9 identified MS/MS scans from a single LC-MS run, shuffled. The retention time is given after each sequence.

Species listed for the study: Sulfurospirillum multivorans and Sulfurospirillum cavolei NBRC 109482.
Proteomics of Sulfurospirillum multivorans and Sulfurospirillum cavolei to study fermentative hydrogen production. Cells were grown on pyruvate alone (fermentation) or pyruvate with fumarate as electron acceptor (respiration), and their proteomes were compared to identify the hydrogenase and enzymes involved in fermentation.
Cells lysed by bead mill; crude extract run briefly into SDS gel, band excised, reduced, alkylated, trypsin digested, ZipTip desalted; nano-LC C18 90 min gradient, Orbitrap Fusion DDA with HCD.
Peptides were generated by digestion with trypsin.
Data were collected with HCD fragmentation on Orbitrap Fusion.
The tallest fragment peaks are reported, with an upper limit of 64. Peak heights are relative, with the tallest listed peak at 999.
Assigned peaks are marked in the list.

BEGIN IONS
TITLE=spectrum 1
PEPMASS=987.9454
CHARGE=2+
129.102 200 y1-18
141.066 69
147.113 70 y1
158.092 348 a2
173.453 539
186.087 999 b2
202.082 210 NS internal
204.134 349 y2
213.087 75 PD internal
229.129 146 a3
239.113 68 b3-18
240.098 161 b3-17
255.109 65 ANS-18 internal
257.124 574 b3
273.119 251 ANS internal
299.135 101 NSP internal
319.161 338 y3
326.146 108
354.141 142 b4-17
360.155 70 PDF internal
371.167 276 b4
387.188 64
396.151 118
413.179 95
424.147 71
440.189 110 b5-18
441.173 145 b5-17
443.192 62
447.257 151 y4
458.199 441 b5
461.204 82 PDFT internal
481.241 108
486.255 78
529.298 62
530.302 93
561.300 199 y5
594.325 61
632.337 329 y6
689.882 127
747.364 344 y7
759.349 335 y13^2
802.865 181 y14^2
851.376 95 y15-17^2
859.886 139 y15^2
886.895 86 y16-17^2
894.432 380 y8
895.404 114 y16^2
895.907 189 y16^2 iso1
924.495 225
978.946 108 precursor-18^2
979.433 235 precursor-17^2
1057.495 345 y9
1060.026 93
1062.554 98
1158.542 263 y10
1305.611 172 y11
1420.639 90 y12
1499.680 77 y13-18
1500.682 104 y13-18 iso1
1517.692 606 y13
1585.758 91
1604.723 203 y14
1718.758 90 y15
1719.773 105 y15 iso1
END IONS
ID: NAANSPDFTYFDANKDGK
Conf.: firm
RT (min): 42.7

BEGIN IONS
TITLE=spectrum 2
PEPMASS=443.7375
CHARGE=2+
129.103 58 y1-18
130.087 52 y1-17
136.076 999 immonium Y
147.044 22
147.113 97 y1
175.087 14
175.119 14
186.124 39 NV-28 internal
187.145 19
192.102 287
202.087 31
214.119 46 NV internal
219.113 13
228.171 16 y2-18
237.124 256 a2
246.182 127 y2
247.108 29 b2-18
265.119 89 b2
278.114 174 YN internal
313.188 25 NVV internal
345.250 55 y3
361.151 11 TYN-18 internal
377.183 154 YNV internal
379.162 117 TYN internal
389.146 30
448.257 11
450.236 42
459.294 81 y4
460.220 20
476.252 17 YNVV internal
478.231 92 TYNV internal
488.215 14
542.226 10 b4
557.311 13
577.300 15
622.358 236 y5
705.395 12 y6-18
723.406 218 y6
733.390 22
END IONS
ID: YTYNVVK
Conf.: firm
RT (min): 26.4

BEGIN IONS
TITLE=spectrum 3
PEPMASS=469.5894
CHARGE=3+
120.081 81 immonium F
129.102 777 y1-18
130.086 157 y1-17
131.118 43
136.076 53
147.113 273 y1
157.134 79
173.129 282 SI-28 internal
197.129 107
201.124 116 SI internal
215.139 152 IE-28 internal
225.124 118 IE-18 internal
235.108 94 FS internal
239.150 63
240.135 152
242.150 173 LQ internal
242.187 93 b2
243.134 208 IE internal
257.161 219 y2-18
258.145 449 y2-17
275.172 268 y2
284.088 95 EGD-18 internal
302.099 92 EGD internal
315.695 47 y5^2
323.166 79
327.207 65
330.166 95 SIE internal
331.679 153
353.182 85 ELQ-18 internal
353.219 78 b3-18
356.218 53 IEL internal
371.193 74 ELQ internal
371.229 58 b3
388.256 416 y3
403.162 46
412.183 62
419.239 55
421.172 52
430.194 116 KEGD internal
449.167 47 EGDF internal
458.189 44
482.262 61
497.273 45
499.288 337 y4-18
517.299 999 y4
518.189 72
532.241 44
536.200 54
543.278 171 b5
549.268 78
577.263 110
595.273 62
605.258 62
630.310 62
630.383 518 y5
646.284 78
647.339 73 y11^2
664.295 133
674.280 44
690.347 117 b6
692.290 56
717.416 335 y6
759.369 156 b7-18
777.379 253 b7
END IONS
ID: IKEGDFSIELQK
Conf.: firm
RT (min): 44.0

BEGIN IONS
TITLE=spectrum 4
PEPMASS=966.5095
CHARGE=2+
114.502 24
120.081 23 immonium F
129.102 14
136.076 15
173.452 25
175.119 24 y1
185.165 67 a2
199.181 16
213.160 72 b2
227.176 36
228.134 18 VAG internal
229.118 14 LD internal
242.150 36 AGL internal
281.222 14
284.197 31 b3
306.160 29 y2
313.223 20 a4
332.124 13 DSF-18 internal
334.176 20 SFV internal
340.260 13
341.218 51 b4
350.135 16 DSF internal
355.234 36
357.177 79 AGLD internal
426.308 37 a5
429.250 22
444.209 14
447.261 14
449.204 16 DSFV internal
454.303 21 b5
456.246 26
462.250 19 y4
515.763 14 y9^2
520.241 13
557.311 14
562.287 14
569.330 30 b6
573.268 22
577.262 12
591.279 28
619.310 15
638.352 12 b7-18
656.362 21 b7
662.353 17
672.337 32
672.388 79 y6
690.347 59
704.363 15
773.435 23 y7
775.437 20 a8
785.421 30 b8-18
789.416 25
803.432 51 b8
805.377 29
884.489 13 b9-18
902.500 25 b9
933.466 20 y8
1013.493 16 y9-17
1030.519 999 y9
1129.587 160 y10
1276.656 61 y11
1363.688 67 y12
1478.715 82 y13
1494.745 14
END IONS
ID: LVAGLDSFVPC[+57.0215]TPLGVMR
Conf.: firm
RT (min): 79.6

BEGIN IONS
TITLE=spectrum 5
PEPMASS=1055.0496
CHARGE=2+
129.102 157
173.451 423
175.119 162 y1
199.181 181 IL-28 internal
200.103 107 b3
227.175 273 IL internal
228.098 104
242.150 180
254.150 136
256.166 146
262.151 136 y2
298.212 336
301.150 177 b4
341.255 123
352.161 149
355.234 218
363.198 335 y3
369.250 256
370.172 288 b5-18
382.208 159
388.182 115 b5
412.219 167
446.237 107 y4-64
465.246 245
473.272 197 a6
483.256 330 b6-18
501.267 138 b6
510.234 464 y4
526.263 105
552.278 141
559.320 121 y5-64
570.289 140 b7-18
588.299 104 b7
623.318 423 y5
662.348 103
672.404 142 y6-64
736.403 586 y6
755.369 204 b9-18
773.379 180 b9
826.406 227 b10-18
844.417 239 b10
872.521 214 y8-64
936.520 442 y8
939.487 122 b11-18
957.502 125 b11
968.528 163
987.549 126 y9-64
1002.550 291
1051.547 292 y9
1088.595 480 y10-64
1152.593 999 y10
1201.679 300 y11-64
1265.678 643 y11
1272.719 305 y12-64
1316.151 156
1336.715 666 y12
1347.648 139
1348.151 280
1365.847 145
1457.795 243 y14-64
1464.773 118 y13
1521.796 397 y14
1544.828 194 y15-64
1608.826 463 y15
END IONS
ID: AAGTSLSGQAITDSILLM[+15.9949]TSR
Conf.: firm
RT (min): 67.0

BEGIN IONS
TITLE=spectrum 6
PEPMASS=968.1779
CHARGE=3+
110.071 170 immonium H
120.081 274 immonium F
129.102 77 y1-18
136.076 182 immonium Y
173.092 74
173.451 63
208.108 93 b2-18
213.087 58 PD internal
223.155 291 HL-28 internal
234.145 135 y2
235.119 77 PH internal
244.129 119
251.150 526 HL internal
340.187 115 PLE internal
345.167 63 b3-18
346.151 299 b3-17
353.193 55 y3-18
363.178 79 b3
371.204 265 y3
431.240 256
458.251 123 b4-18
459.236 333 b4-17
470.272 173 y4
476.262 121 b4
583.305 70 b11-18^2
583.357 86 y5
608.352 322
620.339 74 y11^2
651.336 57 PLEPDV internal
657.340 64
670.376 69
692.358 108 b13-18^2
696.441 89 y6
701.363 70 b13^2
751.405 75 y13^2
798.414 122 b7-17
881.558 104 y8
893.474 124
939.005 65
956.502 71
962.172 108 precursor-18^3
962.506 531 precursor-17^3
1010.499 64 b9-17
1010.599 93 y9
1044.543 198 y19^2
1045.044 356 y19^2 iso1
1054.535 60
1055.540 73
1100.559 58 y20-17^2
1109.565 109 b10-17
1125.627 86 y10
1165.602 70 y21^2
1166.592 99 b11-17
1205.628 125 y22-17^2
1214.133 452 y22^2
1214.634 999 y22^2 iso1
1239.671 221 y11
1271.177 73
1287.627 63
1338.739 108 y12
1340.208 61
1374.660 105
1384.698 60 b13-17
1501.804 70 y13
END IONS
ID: QPHLPLEPDVGFAYVNDEGKLIVHSK
Conf.: firm
RT (min): 65.8

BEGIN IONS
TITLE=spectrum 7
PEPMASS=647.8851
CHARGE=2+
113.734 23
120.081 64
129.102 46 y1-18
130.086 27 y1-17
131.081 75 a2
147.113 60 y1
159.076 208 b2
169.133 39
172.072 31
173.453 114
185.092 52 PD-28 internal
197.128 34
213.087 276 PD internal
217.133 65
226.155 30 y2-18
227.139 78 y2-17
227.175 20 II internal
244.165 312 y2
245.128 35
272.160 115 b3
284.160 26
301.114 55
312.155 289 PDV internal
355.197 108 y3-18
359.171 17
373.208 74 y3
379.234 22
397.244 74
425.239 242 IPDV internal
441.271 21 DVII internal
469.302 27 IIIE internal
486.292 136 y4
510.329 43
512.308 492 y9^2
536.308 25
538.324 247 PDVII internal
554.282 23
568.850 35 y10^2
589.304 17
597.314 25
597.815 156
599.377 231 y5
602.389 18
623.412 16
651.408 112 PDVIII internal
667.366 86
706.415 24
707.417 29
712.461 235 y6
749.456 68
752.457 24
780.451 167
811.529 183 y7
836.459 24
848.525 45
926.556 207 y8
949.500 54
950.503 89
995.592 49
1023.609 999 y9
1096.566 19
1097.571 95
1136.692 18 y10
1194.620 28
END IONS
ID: SAIPDVIIIEPK
Conf.: firm
Probably co-isolated: VPFNEAVEFIK, charge 2, m/z 646.85; its peaks: b2 (197.128); y4 (536.308); y6 (706.415); y8 (949.500); y9 (1096.566)
RT (min): 61.3

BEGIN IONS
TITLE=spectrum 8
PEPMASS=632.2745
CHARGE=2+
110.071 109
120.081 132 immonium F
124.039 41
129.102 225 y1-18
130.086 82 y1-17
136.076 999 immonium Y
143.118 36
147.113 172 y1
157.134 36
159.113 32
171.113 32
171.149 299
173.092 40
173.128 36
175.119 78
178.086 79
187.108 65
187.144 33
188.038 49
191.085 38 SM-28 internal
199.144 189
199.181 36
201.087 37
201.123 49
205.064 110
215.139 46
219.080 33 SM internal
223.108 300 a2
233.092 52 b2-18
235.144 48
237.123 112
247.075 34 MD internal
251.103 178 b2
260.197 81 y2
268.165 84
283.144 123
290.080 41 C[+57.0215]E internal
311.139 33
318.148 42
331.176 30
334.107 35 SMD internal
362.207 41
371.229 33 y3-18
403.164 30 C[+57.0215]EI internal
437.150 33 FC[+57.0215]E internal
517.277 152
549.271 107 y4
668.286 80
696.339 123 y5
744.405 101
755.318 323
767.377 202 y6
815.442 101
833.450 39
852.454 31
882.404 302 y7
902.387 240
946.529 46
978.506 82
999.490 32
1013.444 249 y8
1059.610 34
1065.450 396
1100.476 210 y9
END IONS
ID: YSMDAFC[+57.0215]EIK
Conf.: firm
RT (min): 51.7

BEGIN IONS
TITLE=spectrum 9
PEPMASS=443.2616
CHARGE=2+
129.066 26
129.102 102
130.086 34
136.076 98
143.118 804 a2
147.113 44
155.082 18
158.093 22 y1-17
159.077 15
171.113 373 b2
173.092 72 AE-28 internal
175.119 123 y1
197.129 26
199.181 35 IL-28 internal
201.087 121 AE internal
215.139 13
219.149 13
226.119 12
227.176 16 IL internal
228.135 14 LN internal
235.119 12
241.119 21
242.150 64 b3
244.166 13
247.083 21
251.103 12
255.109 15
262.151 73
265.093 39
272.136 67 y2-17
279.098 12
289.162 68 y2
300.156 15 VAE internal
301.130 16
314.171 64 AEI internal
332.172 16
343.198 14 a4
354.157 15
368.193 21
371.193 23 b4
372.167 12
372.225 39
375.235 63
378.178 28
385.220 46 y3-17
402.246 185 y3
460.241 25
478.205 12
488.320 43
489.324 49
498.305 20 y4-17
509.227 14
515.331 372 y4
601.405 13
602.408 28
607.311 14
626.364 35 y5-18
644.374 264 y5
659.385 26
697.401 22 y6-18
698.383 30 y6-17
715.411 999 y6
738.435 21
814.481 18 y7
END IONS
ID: AVAEILNR
Conf.: firm
RT (min): 32.1